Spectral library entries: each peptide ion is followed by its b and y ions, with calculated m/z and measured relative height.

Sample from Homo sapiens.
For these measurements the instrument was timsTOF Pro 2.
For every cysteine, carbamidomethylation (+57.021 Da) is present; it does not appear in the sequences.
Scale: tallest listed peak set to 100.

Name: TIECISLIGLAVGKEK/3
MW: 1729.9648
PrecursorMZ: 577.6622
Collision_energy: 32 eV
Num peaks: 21
372.7343 41 y7(2+)
404.2504 10 y3
457.7871 51 y9(2+)
461.2718 23 y4
504.2122 29 b4
557.8452 90 y11(2+)
560.3402 27 y5
614.3872 39 y12(2+)
631.3774 33 y6
694.4025 77 y13(2+)
704.3284 27 b6
744.4614 19 y7
758.9238 92 y14(2+)
801.4829 100 y8
815.4658 11 y15(2+)
817.4124 31 b7
914.5670 30 y9
930.4965 25 b8
1027.6510 18 y10
1114.6830 8 y11
1227.7671 27 y12

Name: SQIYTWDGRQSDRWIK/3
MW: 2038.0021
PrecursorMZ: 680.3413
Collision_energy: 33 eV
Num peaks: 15
329.1819 29 b3
544.8016 28 y8(2+)
573.3123 45 y9(2+)
593.2930 3 b5
602.3773 24 y4
630.8258 36 y10(2+)
717.4042 2 y5
719.3233 30 b12(2+)
723.8655 16 y11(2+)
774.3893 39 y12(2+)
855.9210 100 y13(2+)
890.4135 22 b14(2+)
912.4630 95 y14(2+)
932.4948 29 y7
1145.6174 17 y9

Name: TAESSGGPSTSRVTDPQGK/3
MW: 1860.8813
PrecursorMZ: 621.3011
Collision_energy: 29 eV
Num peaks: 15
302.1347 42 b3
389.1667 33 b4
429.2456 49 y4
476.1987 37 b5
533.2202 41 b6
544.7884 51 y10(2+)
590.2416 37 b7
636.8307 38 y12(2+)
665.3415 47 y13(2+)
693.8522 73 y14(2+)
717.3288 31 b15(2+)
737.3682 73 y15(2+)
780.8843 100 y16(2+)
845.4056 56 y17(2+)
880.9241 64 y18(2+)

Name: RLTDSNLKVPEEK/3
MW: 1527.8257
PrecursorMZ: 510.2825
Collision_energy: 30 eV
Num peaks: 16
276.1554 31 y2
287.1532 35 b5(2+)
301.1632 15 y5(2+)
421.7527 51 y7(2+)
464.7642 22 b8(2+)
486.2671 30 b4
502.2508 14 y4
514.2984 100 b9(2+)
522.2902 24 y9(2+)
573.2991 30 b5
601.3192 22 y5
687.3420 36 b6
729.4141 39 y6
800.4261 57 b7
928.5211 7 b8
1027.5895 21 b9

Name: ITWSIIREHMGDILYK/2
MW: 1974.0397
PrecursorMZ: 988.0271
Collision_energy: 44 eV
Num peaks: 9
423.2602 24 y3
488.2504 77 b4
536.3442 29 y4
651.3712 100 y5
708.3926 61 y6
999.5622 45 b8
1136.6211 29 b9
1261.6357 67 y10
1267.6616 74 b10

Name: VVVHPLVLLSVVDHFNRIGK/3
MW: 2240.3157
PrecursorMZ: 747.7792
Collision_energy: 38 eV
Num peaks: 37
298.2125 32 b3
317.2183 39 y3
429.2840 41 b8(2+)
435.2714 27 b4
436.2485 49 y7(2+)
485.8260 34 b9(2+)
493.7620 29 y8(2+)
587.3624 34 y5
592.8304 44 y10(2+)
628.4105 9 b12(2+)
636.3464 10 y11(2+)
645.4083 8 b6
685.9240 44 b13(2+)
692.8884 32 y12(2+)
734.4308 28 y6
744.4767 22 b7
749.4304 58 y13(2+)
754.4534 47 b14(2+)
798.9647 24 y14(2+)
827.9876 30 b15(2+)
855.5067 30 y15(2+)
857.5607 45 b8
871.4897 16 y7
904.0331 100 y16(2+)
970.6448 19 b9
972.5625 19 y17(2+)
986.5167 59 y8
1022.0967 36 y18(2+)
1057.6769 13 b10
1071.6310 27 y19(2+)
1085.5851 23 y9
1156.7452 3 b11
1184.6534 10 y10
1271.6855 21 y11
1370.8406 14 b13
1384.7695 12 y12
1497.8536 11 y13